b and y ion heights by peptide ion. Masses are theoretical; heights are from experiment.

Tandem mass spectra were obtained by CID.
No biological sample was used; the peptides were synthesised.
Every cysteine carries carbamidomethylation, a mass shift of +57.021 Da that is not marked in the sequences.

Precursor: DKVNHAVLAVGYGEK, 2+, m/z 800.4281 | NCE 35
1) 244.129|7 b2
2) 276.155|3 y2
3) 333.177|10 y3
4) 343.198|9 b3
5) 362.187|1 y7++
6) 439.248|8 b8++
7) 457.241|5 b4
8) 468.263|3 y9++
9) 496.240|13 y4
10) 524.301|3 b10++
11) 553.262|59 y5
12) 572.311|10 y11++
13) 594.299|23 b5
14) 629.333|13 y12++
15) 634.343|11 b12++
16) 652.330|34 y6
17) 665.337|32 b6
18) 678.867|35 y13++
19) 723.367|46 y7
20) 727.375|23 b14++
21) 742.915|100 y14++
22) 764.405|60 b7
23) 836.451|57 y8
24) 877.489|26 b8
25) 935.520|58 y9
26) 948.526|26 b9
27) 1006.557|63 y10
28) 1047.595|47 b10
29) 1104.616|13 b11
30) 1143.616|38 y11
31) 1257.659|43 y12
32) 1267.679|10 b12
33) 1324.701|4 b13
34) 1356.727|9 y13
35) 1453.743|10 b14

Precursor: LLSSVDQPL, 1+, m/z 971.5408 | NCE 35
1) 314.207|1 b3
2) 357.213|6 y3
3) 401.239|1 b4
4) 472.240|6 y4
5) 500.308|11 b5
6) 571.309|1 y5
7) 615.335|11 b6
8) 658.341|6 y6
9) 743.393|100 b7
10) 745.373|11 y7
11) 840.446|6 b8
12) 858.457|1 y8

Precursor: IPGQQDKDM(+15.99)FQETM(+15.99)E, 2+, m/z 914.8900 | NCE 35
1) 268.166|1 b3
2) 295.096|10 y2
3) 384.206|1 b7++
4) 396.144|32 y3
5) 396.224|32 b4
6) 441.719|1 b8++
7) 524.283|8 b5
8) 525.186|8 y4
9) 588.771|1 b10++
10) 639.310|28 b6
11) 653.245|21 y5
12) 653.252|21 y10++
13) 717.282|17 y11++
14) 717.322|17 b12++
15) 767.405|33 b7
16) 767.846|33 b13++
17) 781.311|3 y12++
18) 800.313|51 y6
19) 809.822|50 y13++
20) 841.363|43 b14++
21) 858.348|100 y14++
22) 947.349|12 y7
23) 1029.467|21 b9
24) 1062.375|7 y8
25) 1176.535|33 b10
26) 1190.470|20 y9
27) 1304.594|51 b11
28) 1305.497|34 y10
29) 1433.556|53 y11
30) 1433.637|53 b12
31) 1534.684|16 b13
32) 1561.615|1 y12
33) 1618.636|7 y13
34) 1681.720|1 b14
35) 1715.689|1 y14

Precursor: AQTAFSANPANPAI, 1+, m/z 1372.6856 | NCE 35
1) 414.235|1 y4
2) 519.256|3 b5
3) 582.325|20 y6
4) 606.288|1 b6
5) 677.325|2 b7
6) 696.367|11 y7
7) 767.405|1 y8
8) 791.368|16 b8
9) 854.437|10 y9
10) 888.421|4 b9
11) 959.458|12 b10
12) 1001.505|9 y10
13) 1072.542|5 y11
14) 1073.501|100 b11
15) 1170.554|9 b12
16) 1173.590|6 y12
17) 1241.591|32 b13